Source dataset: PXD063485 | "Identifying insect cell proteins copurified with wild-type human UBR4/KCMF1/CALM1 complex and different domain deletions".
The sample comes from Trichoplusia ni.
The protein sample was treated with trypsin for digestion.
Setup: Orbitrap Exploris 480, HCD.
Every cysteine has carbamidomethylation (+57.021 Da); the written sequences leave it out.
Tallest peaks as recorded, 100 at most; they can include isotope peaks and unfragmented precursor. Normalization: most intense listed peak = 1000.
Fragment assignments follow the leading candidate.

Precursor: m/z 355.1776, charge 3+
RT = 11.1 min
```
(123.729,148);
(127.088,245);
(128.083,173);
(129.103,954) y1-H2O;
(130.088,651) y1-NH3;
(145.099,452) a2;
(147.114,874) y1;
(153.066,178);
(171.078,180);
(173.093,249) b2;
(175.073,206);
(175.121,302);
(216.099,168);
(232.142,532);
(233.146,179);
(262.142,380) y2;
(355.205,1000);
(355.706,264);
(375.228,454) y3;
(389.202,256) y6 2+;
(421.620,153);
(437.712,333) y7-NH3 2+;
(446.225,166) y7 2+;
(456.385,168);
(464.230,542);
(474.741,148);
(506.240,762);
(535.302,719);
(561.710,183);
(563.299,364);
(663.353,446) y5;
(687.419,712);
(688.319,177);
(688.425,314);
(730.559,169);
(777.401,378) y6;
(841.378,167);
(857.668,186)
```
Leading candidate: ATNNCKLDK (near certain)
Calculated mass: 1062.5128 Da; Mass error: -1.7 ppm; Cleavages seen: 6 of 8; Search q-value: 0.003; Protein match: Eukaryotic translation initiation factor 3 subunit B (LOC113494682, A0A7E5VL21); Protein's organism: Trichoplusia ni; Measured neutral mass: 1062.511 Da